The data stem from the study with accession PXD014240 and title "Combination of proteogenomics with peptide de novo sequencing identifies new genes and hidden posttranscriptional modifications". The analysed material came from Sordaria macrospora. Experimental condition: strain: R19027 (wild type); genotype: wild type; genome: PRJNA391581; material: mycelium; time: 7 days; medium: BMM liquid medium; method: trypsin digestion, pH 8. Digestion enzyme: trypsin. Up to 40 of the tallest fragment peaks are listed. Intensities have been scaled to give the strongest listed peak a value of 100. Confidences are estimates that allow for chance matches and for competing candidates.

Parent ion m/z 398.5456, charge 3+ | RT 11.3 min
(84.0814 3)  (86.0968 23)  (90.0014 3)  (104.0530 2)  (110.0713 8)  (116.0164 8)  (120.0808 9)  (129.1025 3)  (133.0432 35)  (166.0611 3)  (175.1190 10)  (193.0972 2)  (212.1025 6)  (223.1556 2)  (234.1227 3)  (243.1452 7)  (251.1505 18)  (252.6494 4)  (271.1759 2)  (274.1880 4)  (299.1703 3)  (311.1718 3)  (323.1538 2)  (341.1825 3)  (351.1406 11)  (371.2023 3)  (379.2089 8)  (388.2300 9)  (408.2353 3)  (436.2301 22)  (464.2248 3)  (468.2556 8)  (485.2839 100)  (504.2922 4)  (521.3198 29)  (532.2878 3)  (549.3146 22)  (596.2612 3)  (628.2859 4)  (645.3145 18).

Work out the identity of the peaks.
y1 +R: 175.1190
y2 +V: 274.1880
y3 +N: 388.2300
y4 +P: 485.2839
y4²⁺: 243.1452
y5 +C[Carbamidomethyl]: 645.3145
b2 +LH: 251.1505
b3 +Q: 379.2089
b4 +G: 436.2301
b5 +I: 549.3146
y3-NH3: 371.2023
y4-NH3: 468.2556
y5-NH3: 628.2859
b5-NH3: 532.2878
a2: 223.1556
a4: 408.2353
a5: 521.3198
int. PN: 212.1025
int. QGI: 299.1703
int. PNV: 311.1718
imm L/I: 86.0968
imm H: 110.0713
imm C(cam): 133.0432

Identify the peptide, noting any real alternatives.
LHQGIC[Carbamidomethyl]PNVR (99%)